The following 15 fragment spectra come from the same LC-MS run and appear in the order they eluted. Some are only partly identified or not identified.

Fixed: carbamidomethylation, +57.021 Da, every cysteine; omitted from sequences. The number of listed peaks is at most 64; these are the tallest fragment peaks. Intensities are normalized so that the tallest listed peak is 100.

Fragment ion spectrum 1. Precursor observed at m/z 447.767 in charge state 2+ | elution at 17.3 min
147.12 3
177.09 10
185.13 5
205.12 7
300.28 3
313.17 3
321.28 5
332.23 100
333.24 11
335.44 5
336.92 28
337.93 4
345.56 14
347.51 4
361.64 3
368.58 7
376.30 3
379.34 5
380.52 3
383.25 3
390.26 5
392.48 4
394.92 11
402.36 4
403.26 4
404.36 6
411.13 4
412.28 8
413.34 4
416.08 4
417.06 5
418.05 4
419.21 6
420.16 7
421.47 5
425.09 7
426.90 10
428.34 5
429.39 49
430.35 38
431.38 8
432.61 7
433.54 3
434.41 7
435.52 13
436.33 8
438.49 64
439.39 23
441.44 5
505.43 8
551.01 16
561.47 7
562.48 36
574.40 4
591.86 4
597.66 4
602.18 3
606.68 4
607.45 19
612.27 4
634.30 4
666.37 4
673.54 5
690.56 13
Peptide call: GFQGAIK[Label:13C(6)15N(2)]R[Label:13C(6)15N(4)]
ID confidence: 99%
Peaks accounted for: 438.49 precursor-H2O 2+, 562.48 y5, 690.56 y6, 333.24 b3, 177.09 a2, 505.43 y4, 434.41 y3, 205.12 b2, 321.28 y2, 390.26 b4, 185.13 y1, 574.40 b6

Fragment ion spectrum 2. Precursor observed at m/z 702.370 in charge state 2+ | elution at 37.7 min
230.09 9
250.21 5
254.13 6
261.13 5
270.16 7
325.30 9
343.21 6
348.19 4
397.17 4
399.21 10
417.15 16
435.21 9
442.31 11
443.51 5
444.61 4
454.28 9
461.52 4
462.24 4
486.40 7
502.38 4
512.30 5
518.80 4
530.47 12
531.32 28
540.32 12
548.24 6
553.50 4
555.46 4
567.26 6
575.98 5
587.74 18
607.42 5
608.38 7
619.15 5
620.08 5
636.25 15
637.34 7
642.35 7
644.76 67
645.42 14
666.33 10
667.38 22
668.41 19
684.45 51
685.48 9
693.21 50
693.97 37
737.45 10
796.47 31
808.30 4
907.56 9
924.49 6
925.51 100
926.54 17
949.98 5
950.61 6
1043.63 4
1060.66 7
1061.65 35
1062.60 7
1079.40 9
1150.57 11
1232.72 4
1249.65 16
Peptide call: DNLK[Label:13C(6)15N(2)]EENVEAVK[Label:13C(6)15N(2)]
ID confidence: 99%
Peaks accounted for: 925.51 y8, 644.76 y11 2+, 693.21 precursor-H2O 2+, 1061.65 y9, 796.47 y7, 531.32 y9 2+ or b9-H2O 2+, 667.38 y6, 587.74 y10 2+, 926.54 y8 iso1, 1249.65 b11, 540.32 b9 2+, 1150.57 b10, 399.21 y7 2+, 737.45 b6, 907.56 y8-H2O, 325.30 y3, 454.28 y4, 230.09 b2, 1079.40 b9, 608.38 b5, 343.21 b3, 254.13 y2, 950.61 b8, 553.50 y5, 1043.63 y9-H2O, 1232.72 b11-NH3, 462.24 b4-NH3

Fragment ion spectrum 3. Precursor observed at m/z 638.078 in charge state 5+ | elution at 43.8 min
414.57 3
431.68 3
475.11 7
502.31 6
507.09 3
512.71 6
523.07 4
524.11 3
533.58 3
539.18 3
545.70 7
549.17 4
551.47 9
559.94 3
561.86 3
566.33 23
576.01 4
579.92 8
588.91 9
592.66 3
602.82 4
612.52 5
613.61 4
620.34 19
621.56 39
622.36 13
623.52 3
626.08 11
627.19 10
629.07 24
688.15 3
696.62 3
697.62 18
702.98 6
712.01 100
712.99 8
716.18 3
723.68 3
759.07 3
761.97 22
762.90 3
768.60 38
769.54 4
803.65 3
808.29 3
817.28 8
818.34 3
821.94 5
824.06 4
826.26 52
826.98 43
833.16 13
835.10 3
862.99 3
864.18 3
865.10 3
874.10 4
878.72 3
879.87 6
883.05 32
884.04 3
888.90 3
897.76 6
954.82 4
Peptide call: K[Label:13C(6)15N(2)]DTHENEVESTDEEIYQSEDNHQEHK[Label:13C(6)15N(2)]
ID confidence: 90%
Peaks accounted for: 712.01 y11 2+, 826.26 b14 2+, 768.60 y12 2+, 883.05 b15 2+, 566.33 y9 2+, 761.97 b13 2+, 697.62 b12 2+, 833.16 y13 2+, 551.47 b14 3+, 817.28 b14-H2O 2+

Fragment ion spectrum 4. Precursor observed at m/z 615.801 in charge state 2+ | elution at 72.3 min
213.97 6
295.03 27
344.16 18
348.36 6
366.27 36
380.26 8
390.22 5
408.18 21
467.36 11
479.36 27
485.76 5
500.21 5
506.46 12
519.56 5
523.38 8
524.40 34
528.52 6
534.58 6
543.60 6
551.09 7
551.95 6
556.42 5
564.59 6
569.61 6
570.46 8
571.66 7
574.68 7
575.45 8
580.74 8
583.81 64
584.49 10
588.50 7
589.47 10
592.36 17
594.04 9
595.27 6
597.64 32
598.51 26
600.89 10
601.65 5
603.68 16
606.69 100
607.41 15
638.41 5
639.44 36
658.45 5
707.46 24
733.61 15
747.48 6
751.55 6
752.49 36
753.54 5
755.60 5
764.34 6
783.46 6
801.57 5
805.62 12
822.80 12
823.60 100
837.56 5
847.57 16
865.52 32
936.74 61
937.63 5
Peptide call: M[Oxidation]MISLDGTPNK[Label:13C(6)15N(2)]
ID confidence: 65%
Other possibilities: MM[Oxidation]ISLDGTPNK[Label:13C(6)15N(2)], 30%
Peaks accounted for (first sequence): 606.69 precursor-H2O 2+, 639.44 y6, 752.49 y7, 366.27 y3, 524.40 y5, 865.52 b8, 479.36 b4, 707.46 b6, 592.36 b5, 506.46 y5-H2O, 467.36 y4, 764.34 b7, 348.36 y3-H2O, 753.54 y7 iso1

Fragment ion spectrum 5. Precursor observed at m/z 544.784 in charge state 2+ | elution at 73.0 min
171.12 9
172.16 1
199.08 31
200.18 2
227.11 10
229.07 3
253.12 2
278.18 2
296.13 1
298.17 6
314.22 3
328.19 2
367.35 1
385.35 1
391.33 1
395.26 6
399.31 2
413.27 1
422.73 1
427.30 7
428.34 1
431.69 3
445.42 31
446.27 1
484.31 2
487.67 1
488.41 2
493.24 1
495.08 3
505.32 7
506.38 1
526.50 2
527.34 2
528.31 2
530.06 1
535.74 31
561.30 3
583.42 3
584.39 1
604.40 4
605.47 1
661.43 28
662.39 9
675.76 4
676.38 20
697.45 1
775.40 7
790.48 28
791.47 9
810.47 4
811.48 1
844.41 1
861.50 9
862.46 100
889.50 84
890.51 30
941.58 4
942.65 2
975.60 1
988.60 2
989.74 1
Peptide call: LISVDDNFR[Label:13C(6)15N(4)]
ID confidence: 99%
Peaks accounted for: 862.46 y7, 535.74 precursor-H2O 2+, 199.08 a2, 676.38 y5, 227.11 b2, 775.40 y6, 395.26 b4-H2O, 431.69 y7 2+, 561.30 y4

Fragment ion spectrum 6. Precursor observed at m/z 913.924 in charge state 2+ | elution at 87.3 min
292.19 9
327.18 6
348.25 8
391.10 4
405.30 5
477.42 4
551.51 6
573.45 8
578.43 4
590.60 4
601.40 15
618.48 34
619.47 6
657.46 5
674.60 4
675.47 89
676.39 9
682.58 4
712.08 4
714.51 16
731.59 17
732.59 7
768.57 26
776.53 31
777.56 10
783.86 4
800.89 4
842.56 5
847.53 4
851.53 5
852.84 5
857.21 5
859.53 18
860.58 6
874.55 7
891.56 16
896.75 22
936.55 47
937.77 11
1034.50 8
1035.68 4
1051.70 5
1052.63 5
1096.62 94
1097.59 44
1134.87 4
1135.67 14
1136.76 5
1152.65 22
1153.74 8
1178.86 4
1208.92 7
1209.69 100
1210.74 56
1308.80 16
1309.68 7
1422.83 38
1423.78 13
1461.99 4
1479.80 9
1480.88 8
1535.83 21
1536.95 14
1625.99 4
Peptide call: YQINVLCCTPTEYR[Label:13C(6)15N(4)]
ID confidence: 99%
Peaks accounted for: 1209.69 y9, 1096.62 y8, 675.47 y5, 1210.74 y9 iso1, 936.55 y7, 1097.59 y8 iso1, 1422.83 y11, 618.48 b5, 776.53 y6, 768.57 y12 2+, 1152.65 b9, 1535.83 y12, 731.59 b6, 891.56 b7, 714.51 b6-NH3, 1308.80 y10, 601.40 b5-NH3, 1135.67 b9-NH3, 1536.95 y12 iso1, 1423.78 y11 iso1, 777.56 y6 iso1, 676.39 y5 iso1, 1479.80 b12, 292.19 b2, 1480.88 b12 iso1, 348.25 y2, 1153.74 b9 iso1, 1034.50 b8-NH3, 874.55 b7-NH3, 732.59 b6 iso1, 1309.68 y10 iso1, 619.47 b5 iso1, 405.30 b3, 1051.70 b8, 657.46 y5-H2O, 1136.76 b9-NH3 iso1, 578.43 y4, 712.08 y11 2+, 590.60 a5, 477.42 y3, 1035.68 b8-NH3 iso1

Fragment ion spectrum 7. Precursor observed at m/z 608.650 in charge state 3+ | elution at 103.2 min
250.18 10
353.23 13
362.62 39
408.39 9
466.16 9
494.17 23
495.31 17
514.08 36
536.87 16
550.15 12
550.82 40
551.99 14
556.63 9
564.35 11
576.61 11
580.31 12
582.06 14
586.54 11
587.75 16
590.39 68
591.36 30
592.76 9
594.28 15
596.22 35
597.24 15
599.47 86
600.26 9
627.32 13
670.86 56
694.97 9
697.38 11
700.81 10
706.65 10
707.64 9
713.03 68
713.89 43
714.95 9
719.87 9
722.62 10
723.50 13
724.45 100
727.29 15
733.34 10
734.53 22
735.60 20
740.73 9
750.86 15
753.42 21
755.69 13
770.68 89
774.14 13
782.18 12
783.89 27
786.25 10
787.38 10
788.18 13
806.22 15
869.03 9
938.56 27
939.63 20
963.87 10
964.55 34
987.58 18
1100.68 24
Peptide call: K[Label:13C(6)15N(2)]FEWMEQLPLTSNGK[Label:13C(6)15N(2)]
ID confidence: 98%
Peaks accounted for: 724.45 y7, 599.47 b4 or b9 2+, 590.39 b9-H2O 2+, 550.82 b8 2+, 362.62 y7 2+, 1100.68 b8, 987.58 b7, 627.32 y6, 706.65 y12 2+ or b11 2+

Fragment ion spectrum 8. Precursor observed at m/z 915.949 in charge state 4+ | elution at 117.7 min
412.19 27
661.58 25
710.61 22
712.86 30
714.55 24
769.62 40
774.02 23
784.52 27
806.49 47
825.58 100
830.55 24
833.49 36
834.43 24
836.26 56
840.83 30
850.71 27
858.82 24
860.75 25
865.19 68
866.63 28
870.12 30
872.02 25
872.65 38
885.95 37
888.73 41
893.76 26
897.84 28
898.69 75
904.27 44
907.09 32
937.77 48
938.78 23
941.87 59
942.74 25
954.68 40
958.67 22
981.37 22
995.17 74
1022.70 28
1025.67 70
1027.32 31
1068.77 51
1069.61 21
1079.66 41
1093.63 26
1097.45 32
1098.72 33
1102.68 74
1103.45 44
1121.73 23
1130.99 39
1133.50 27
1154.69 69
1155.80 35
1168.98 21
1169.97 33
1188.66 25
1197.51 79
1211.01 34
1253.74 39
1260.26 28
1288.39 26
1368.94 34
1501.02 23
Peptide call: SIEAHPNATVQFNHEVVDFEQLSNGQWEVTVK[Label:13C(6)15N(2)]
ID confidence: 90%
Peaks accounted for: 1197.51 b21 2+, 995.17 b18 2+, 1154.69 y30 3+, 1068.77 y9 or b19 2+, 937.77 b17 2+, 954.68 y8, 769.62 y6, 1253.74 b22 2+, 1169.97 b31 3+, 712.86 b19 3+, 897.84 y7, 1133.50 b20 2+, 1288.39 b23-H2O 2+, 774.02 b14 2+

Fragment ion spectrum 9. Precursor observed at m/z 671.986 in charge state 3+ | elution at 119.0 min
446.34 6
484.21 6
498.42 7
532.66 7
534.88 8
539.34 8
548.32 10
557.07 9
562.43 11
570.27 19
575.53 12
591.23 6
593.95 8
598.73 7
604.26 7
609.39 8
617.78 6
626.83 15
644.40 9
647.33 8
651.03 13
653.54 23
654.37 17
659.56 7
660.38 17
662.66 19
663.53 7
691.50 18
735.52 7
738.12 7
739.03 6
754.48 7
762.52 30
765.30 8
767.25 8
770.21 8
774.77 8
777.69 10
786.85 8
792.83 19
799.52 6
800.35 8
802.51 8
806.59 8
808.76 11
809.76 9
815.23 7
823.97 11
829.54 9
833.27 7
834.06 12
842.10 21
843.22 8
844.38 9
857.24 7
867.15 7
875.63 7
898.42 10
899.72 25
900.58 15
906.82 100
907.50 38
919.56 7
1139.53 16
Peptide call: FYIGDDENNALAEITYR[Label:13C(6)15N(4)]
ID confidence: 90%
Peaks accounted for: 906.82 b16-H2O 2+, 762.52 y6, 653.54 b12-H2O 2+, 662.66 b12 2+, 570.27 b10 2+, 691.50 y5, 1139.53 b10, 626.83 b11 2+, 834.06 b15 2+, 562.43 y4, 534.88 b9 2+, 875.63 y7

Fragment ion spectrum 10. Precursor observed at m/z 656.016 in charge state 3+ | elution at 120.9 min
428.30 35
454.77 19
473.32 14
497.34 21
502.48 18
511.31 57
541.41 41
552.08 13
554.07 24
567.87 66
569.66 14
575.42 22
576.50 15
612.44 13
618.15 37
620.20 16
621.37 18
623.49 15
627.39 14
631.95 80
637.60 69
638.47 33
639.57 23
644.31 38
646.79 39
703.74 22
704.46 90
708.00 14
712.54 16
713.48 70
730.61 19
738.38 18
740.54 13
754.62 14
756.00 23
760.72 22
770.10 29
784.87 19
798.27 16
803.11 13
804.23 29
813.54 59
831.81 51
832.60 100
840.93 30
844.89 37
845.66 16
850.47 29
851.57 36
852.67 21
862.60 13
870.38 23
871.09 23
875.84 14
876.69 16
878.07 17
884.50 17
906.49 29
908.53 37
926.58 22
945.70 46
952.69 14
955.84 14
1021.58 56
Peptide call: VQHLTAEEIIQYISDAK[Label:13C(6)15N(2)]
ID confidence: 99%
Peaks accounted for: 832.60 y7, 704.46 y6, 631.95 b11 2+, 713.48 b12 2+, 567.87 b10 2+, 813.54 b14 2+, 511.31 b9 2+, 1021.58 b9, 945.70 y8, 541.41 y5, 908.53 b8, 428.30 y4, 906.49 b16 2+, 770.10 b13 2+, 871.09 b15 2+, 454.77 b8 2+, 502.48 b9-H2O 2+, 473.32 y8 2+

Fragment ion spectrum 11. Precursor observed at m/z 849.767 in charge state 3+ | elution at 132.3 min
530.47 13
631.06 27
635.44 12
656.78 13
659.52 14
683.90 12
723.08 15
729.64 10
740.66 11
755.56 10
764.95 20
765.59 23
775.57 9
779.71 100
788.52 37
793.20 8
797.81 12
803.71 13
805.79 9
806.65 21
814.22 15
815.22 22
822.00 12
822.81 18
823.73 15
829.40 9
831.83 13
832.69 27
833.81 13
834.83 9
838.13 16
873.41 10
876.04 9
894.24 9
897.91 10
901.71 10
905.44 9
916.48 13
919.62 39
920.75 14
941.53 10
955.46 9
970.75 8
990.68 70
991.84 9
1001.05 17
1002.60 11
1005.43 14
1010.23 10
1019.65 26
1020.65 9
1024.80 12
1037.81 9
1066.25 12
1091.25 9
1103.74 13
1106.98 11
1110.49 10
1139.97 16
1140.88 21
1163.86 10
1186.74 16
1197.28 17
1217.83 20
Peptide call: FISNNNITDPTLNLAMEEYVLK[Label:13C(6)15N(2)]
ID confidence: 90%
Peaks accounted for: 779.71 b14 2+, 990.68 y8, 919.62 y7, 788.52 y6, 1019.65 b9, 815.22 b15 2+, 1140.88 b20 2+, 1217.83 y10, 822.81 y14 2+, 1197.28 b21 2+, 723.08 b13 2+, 659.52 y5, 920.75 y7 iso1, 530.47 y4, 1103.74 y9, 1002.60 b9-NH3, 991.84 y8 iso1, 775.57 a7, 1091.25 b19 2+, 1020.65 b9 iso1

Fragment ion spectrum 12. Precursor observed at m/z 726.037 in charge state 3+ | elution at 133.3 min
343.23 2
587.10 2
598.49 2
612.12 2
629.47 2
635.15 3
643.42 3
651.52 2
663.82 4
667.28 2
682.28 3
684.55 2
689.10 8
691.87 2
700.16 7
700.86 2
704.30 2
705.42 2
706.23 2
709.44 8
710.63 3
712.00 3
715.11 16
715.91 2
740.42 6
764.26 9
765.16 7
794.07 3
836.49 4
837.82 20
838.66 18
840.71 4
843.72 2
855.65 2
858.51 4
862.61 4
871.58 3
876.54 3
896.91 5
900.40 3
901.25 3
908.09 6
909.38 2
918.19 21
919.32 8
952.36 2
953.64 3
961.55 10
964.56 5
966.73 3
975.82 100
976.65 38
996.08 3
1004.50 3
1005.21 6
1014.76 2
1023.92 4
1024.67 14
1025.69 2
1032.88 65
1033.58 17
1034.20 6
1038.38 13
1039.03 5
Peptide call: none found

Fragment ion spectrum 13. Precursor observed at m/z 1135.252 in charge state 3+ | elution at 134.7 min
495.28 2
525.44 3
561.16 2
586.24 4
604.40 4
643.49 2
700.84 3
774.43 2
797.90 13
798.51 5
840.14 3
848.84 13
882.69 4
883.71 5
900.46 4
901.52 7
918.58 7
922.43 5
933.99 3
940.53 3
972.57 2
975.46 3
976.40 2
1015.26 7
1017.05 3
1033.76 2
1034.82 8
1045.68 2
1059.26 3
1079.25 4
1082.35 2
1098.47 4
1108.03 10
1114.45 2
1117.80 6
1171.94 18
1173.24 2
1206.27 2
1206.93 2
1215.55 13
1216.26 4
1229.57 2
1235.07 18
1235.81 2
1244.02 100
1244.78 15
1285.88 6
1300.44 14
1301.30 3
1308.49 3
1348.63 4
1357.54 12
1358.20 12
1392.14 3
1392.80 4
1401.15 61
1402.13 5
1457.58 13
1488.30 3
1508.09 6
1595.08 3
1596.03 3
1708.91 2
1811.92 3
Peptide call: GATCTISNIGSAGGQWFTPVINHPEVAILGIGR[Label:13C(6)15N(4)]
ID confidence: 99%
Peaks accounted for: 1244.02 y24 2+, 1401.15 y27 2+, 1171.94 y11 or y22 2+, 1235.07 y24-H2O 2+, 1300.44 y25 2+, 1215.55 y23 2+, 797.90 y15 2+, 848.84 y16 2+, 1457.58 y28 2+, 1357.54 y26 2+, 1108.03 y20 2+, 1034.82 y10, 901.52 b9-NH3, 918.58 b9, 1015.26 y18 2+, 1285.88 y12, 1508.09 y29 2+, 922.43 y17 2+, 1079.25 y19 2+, 604.40 b6, 900.46 b9-H2O, 1595.08 y15, 525.44 y5, 1596.03 y15 iso1, 975.46 b10, 643.49 y12 2+, 1045.68 b11-NH3, 1708.91 b17, 976.40 b10 iso1

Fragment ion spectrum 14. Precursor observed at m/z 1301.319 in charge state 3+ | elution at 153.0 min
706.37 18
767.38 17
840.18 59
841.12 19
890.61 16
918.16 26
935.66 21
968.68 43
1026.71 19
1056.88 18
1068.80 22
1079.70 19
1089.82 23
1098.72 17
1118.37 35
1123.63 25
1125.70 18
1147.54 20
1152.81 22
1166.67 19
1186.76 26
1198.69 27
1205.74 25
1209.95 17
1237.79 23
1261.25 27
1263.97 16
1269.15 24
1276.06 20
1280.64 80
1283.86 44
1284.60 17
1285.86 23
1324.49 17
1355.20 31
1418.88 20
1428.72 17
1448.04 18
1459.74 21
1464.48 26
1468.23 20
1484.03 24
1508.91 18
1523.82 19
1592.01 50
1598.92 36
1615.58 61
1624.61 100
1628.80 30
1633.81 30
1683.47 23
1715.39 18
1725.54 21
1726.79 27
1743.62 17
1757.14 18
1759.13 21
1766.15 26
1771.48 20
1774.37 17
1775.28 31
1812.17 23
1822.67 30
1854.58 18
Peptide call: SIMGVMSLGVGK[Label:13C(6)15N(2)]DAEITIYADGSDESDAIQAISDVLSK[Label:13C(6)15N(2)]
ID confidence: 25%
Peaks accounted for: 1283.86 b13, 968.68 y9, 1598.92 y15, 1464.48 y28 2+, 1484.03 y14 or b15, 1152.81 y11 or b23 2+, 706.37 b7

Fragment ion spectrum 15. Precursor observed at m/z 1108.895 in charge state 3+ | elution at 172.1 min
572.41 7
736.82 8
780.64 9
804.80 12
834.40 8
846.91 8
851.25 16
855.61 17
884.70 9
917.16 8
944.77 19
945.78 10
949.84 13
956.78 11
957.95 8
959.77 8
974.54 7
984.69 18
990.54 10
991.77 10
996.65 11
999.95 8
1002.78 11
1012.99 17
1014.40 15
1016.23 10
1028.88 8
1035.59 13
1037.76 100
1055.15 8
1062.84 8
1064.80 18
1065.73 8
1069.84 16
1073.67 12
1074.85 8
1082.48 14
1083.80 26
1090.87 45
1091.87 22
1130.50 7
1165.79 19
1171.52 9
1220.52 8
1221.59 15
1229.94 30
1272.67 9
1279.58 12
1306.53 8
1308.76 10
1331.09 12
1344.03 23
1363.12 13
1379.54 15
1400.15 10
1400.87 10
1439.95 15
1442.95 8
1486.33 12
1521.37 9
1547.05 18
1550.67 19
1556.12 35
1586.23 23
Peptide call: TIPTLIEVQATENLTHGYFIVEANDEAEAK[Label:13C(6)15N(2)]
ID confidence: 99%
Peaks accounted for: 1037.76 y28 3+, 1556.12 y28 2+, 1229.94 y22 2+, 1083.80 y10, 1344.03 y24 2+ or y12, 1586.23 b29 2+, 1165.79 y21 2+, 1550.67 b28 2+, 984.69 y9, 855.61 y8, 851.25 y15 2+, 1279.58 y23 2+, 1171.52 b21 2+, 1130.50 y20 2+

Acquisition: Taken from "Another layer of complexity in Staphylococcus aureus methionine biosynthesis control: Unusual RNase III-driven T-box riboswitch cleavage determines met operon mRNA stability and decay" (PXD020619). The sample was prepared from Staphylococcus aureus subsp. aureus str. Newman. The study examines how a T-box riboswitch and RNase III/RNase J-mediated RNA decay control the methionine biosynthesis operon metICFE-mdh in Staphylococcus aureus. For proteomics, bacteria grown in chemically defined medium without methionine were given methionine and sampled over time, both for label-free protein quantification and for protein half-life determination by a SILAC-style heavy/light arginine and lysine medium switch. Proteins were subjected to digestion with trypsin. MS2 fragmentation method: CID. Fragment m/z values are accurate only to about 0.5.